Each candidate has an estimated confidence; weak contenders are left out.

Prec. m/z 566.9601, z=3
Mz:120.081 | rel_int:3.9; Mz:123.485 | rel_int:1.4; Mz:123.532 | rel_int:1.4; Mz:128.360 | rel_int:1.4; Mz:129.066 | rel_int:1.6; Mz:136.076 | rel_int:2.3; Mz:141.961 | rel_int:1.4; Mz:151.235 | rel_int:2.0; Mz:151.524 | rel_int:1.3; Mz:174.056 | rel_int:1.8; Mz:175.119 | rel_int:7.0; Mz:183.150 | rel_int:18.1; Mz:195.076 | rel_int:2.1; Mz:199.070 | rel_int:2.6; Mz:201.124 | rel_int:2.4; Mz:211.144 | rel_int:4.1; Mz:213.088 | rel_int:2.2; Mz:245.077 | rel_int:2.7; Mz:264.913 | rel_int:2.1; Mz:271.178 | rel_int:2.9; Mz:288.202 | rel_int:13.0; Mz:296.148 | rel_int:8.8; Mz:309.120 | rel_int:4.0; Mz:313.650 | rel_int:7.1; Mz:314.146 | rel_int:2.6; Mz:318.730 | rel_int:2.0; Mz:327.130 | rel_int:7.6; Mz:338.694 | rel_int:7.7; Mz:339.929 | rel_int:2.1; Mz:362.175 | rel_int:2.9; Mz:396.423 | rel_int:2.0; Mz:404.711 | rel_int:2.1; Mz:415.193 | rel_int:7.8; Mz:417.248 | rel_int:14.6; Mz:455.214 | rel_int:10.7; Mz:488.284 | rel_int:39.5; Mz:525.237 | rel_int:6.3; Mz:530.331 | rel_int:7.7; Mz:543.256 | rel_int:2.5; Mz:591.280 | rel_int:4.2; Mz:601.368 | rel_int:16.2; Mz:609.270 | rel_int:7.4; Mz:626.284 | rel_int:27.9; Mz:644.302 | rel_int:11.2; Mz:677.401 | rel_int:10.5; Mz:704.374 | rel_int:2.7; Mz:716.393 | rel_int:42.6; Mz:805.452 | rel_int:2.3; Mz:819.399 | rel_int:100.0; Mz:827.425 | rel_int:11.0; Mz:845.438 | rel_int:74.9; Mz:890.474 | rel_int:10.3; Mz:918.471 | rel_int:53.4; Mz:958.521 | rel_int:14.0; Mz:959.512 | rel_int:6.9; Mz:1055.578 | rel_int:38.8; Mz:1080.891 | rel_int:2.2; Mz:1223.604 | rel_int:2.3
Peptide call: QSQAQTPIEDLAELR
Confidence: 99%
Mods: none
Calculated mass: 1697.8584 Da
Mass error: +0.0 ppm
Intensity explained: 57%
Bonds covered: 11 of 14
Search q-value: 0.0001
Source protein: THO complex subunit 3 (LOC113494675, A0A7E5VKT1)
Organism: Trichoplusia ni
Observed mass: 1697.858 Da
Residues whose order the peaks leave open: Q1-A4
Peak annotations: 175.119 [y1] | 183.150 [PI-CO internal] | 199.070 [b2-NH3] | 211.144 [PI internal] | 245.077 [ED internal] | 271.178 [y2-NH3] | 288.202 [y2] | 327.130 [b3-NH3] | 415.193 [b4] | 417.248 [y3] | 455.214 [PIED internal] | 488.284 [y4] | 525.237 [b5-H2O] | 543.256 [b5] | 601.368 [y5] | 626.284 [b6-H2O] | 644.302 [b6] | 716.393 [y6] | 827.425 [y7-H2O] | 845.438 [y7] | 958.521 [y8] | 1055.578 [y9]

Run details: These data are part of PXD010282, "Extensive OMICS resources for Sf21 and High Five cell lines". Species in the dataset: Spodoptera frugiperda and Trichoplusia ni. Experimental condition: strain: High Five; material: cells; extract: tryptic peptides, high pH reversed-phase prefractionated; method: MaxQuant Andromeda peak list, HCD FTMS. The proteins had been digested by trypsin. Charge deconvolution was applied to those fragments whose charge was readable.